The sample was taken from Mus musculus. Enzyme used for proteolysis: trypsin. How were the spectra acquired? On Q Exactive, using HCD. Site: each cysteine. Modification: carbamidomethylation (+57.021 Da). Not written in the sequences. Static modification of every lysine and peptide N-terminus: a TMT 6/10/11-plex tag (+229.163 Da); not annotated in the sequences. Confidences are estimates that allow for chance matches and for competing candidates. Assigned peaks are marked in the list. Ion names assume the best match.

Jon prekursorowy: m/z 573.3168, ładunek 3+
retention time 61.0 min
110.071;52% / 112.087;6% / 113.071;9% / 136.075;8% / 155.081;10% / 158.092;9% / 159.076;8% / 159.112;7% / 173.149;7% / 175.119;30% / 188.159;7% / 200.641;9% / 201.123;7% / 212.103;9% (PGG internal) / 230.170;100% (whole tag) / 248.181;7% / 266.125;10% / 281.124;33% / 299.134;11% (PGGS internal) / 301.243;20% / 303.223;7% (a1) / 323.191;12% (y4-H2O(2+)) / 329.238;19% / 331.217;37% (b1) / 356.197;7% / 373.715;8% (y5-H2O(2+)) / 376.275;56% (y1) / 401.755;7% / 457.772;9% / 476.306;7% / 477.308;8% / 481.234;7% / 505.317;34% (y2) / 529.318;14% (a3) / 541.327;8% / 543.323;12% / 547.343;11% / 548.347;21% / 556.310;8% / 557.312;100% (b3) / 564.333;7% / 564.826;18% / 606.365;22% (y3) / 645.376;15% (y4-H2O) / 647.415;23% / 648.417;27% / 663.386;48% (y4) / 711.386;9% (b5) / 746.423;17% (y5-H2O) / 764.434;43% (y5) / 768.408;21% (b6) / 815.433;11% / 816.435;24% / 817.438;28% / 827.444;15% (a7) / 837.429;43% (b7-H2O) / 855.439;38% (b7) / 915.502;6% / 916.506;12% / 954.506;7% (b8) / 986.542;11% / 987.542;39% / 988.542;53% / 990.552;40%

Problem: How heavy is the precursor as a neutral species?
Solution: First m/z − 1.00728, then × 3: 1716.929 Da.

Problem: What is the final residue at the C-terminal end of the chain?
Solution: K, lysine.

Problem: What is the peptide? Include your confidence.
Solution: TPEPGGSVTGTEK [0.99]

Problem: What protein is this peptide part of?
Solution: Protein FAM210B, mitochondrial (Fam210b, Q9D8B6), residues 67 to 79.